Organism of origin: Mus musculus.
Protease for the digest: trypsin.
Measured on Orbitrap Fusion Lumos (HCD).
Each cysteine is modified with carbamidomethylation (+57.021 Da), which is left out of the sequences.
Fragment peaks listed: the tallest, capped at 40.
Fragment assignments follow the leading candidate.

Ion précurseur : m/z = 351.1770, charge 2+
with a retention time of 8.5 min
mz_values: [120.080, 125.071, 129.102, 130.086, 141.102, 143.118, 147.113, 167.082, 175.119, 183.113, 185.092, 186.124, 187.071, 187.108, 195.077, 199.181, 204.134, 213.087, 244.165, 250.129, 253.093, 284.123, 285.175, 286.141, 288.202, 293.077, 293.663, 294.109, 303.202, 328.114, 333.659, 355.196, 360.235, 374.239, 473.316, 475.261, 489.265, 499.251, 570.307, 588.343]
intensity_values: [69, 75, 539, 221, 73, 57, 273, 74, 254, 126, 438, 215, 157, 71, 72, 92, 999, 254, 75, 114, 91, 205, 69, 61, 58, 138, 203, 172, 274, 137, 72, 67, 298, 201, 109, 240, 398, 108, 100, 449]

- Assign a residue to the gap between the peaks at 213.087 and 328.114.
  It works out to 115.027, which fits aspartate (D) (residue mass 115.027).

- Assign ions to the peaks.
  y1 +K = 147.113, y2 +G = 204.134, y3 +V = 303.202, y4 +A = 374.239, y5 +D = 489.265, y6²⁺ +P = 293.663, b2 +DP = 213.087, b3 +D = 328.114, y1-H2O = 129.102, y1-NH3 = 130.086, y2-H2O = 186.124, y2-NH3 = 187.108, b2-H2O = 195.077, a2 = 185.092, int(DA) = 187.071, int(PDA) = 284.123, int(DAV) = 286.141

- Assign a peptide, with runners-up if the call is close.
  DPDAVGK (0.99)

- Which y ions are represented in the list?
  y1, y2, y3, y4, y5 and y6.